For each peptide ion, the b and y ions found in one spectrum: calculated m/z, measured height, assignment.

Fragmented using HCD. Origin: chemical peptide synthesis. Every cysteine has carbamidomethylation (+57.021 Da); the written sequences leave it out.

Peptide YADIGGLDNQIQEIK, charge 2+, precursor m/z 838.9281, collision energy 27
	147.113  246 "y1"
	235.108  167 "b2"
	260.197  121 "y2"
	350.135  860 "b3"
	389.239  103 "y3"
	463.219  64 "b4"
	517.298  202 "y4"
	520.240  83 "b5"
	577.262  91 "b6"
	664.364  90 "y12²⁺"
	805.373  69 "b8"
	872.484  149 "y7"
	987.511  359 "y8"
	1100.595  87 "y9"
	1157.616  446 "y10"
	1214.638  1000 "y11"
	1327.722  148 "y12"
	1442.749  116 "y13"

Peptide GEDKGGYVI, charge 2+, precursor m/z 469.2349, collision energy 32
	132.102  1000 "y1"
	187.071  113 "b2"
	231.170  133 "y2"
	302.098  29 "b3"
	430.193  46 "b4"
	487.215  91 "b5"
	544.236  127 "b6"
	707.299  875 "b7"
	751.398  97 "y7"
	806.368  340 "b8"

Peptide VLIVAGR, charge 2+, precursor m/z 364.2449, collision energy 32
	175.119  174 "y1"
	201.627  5 "y4²⁺"
	213.160  408 "b2"
	232.140  45 "y2"
	258.169  3 "y5²⁺"
	303.178  339 "y3"
	326.244  26 "b3"
	402.246  700 "y4"
	515.330  1000 "y5"
	628.414  168 "y6"

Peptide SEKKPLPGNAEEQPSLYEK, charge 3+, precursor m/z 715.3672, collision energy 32
	147.113  114 "y1"
	173.092  29 "b3²⁺"
	217.082  161 "b2"
	276.155  105 "y2"
	342.208  14 "b6²⁺"
	345.177  21 "b3"
	368.697  120 "y6²⁺"
	390.734  16 "b7²⁺"
	419.245  26 "b8²⁺"
	439.219  218 "y3"
	473.272  76 "b4"
	476.267  70 "b9²⁺"
	511.785  185 "b10²⁺"
	552.303  89 "y4"
	570.325  16 "b5"
	576.306  166 "b11²⁺"
	639.335  100 "y5"
	640.828  126 "b12²⁺"
	683.409  242 "b6"
	704.857  132 "b13²⁺"
	731.346  227 "y13²⁺"
	736.388  1000 "y6"
	787.888  26 "y14²⁺"
	796.899  22 "b15²⁺"
	836.415  55 "y15²⁺"
	837.483  42 "b8"
	853.441  29 "b16²⁺"
	864.446  123 "y7"
	900.462  56 "y16²⁺"
	951.526  62 "b9"
	964.510  51 "y17²⁺"
	993.489  292 "y8"
	1022.563  30 "b10"
	1122.531  194 "y9"
	1151.605  25 "b11"
	1193.568  84 "y10"
	1280.648  44 "b12"
	1364.633  34 "y12"
	1408.707  36 "b13"
	1461.686  31 "y13"

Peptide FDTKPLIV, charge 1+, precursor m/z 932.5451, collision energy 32
	231.170  359 "y2"
	263.103  513 "b2"
	344.254  47 "y3"
	364.150  381 "b3"
	441.307  1000 "y4"
	492.245  173 "b4"
	569.402  148 "y5"
	589.298  220 "b5"
	670.450  263 "y6"
	702.382  298 "b6"
	815.466  518 "b7"